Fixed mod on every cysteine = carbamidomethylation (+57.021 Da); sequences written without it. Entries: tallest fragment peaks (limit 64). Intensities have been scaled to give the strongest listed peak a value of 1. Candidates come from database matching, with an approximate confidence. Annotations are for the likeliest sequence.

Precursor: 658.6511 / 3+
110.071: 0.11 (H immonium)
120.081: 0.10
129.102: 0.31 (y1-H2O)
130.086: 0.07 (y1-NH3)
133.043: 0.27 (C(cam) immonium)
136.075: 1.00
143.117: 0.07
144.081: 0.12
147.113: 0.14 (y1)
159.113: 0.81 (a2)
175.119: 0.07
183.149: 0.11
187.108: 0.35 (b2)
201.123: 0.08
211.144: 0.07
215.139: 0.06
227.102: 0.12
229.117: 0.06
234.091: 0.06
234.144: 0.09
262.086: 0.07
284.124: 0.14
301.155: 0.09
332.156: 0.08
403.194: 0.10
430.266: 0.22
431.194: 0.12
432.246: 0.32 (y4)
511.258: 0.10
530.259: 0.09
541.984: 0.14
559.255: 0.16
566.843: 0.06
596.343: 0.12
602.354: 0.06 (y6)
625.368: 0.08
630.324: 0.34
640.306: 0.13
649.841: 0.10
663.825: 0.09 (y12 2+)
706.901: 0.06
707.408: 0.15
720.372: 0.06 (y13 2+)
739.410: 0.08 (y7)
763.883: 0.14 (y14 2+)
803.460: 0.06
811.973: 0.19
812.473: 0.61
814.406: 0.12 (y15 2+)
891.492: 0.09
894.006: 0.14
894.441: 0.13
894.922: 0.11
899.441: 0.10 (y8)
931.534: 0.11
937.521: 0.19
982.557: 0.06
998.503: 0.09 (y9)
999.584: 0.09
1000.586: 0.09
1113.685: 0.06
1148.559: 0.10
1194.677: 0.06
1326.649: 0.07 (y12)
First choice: SVCTSINDVVCHGIPSTK
Est. probability: 99%
Elemental formula: C81H136N24O29S2
Calculated monoisotopic mass: 1972.9346 Da
Mass error: -1.6 ppm
Intensity explained: 33%
Backbone bonds with an ion: 11 of 17
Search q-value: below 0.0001
Protein match: Methionine aminopeptidase (map, A0AB37MCM7)
Protein positions: 101-118
Measured neutral mass: 1972.931 Da

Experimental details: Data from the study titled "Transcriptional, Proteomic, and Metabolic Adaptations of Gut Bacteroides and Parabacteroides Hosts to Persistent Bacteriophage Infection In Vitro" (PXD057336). Protein digestion was performed with trypsin. Spectra were acquired by HCD fragmentation; the instrument was Orbitrap Exploris 480.